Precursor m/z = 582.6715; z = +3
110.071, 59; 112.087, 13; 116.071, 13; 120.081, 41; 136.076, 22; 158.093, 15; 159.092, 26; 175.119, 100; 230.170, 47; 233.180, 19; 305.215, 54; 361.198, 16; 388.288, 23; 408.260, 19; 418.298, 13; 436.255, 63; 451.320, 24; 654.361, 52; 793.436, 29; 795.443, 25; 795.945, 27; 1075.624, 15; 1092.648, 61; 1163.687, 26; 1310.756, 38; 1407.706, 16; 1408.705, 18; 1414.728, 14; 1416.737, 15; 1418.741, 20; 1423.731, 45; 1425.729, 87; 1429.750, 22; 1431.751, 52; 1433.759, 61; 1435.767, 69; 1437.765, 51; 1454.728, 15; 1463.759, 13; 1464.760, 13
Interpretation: [+304.2071]-MFAPTK[+304.2071]TWR
Certainty: 99%
Next best: none
Elemental formula: C69[13C]14H130N16[15N]4O18S; Share of listed intensity explained: 40%; Bond coverage: 5 of 8; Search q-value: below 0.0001; Source protein: Large ribosomal subunit protein uL4 (RPL4, P36578); Observed mass: 1744.993 Da
Peak annotations:
ion	m/z
imm R-NH3	112.087
imm F	120.081
y1-NH3+	158.093
imm W	159.092
y1+	175.119
cleaved tag	305.215
y2+	361.198
a1+	408.260
b1+	436.255
b3+	654.361
y6-NH3+	1075.624
y6+	1092.648
y7+	1163.687
y8+	1310.756

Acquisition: The material is from Homo sapiens. Recorded for this sample: strain: LNCaP; material: nuclear lysate. Digested with trypsin. Fragmentation by HCD; spectra measured on Orbitrap Exploris 480.